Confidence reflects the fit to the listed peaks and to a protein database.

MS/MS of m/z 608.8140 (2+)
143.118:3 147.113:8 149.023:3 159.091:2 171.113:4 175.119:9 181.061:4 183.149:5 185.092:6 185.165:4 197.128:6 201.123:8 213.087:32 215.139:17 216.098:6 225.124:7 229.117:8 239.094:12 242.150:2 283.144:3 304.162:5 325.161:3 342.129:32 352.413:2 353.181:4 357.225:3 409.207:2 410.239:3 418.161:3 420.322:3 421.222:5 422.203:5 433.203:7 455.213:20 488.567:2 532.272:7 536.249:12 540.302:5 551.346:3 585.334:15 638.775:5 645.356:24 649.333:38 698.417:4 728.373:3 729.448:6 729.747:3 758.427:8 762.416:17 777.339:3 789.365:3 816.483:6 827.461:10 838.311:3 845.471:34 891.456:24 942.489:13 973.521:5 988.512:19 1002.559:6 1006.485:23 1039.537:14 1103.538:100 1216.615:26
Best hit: IPDEIIDM[+15.9949]VR
How sure: 0.99
Mass error: -2.9 ppm | Intensity explained: 54% | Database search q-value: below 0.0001 | Species: Mus musculus | Measured neutral mass: 1215.613 Da | Order not shown by the fragments: M8-V9
Explained peaks:
175.119: y(1)
183.149: a(2)
342.129: int PDE
357.225: y(3)-CH4SO
421.222: y(3)
455.213: b(4)
536.249: y(4)
585.334: y(5)-CH4SO
649.333: y(5)
698.417: y(6)-CH4SO
762.416: y(6)
827.461: y(7)-CH4SO
891.456: y(7)
942.489: y(8)-CH4SO
1006.485: y(8)
1039.537: y(9)-CH4SO
1103.538: y(9)
1216.615: prec

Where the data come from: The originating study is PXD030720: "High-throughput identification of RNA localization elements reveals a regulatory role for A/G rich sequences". Taxon: Mus musculus. Sample conditions: material: RNA pull-down eluate from differentiated neuronal cell lysate; extract: desthiobiotinylated RNA affinity purification. The digest was prepared with trypsin. Tandem mass spectra were obtained on Q Exactive HF. Where isotope peaks gave a fragment's charge, it was converted to its singly charged m/z.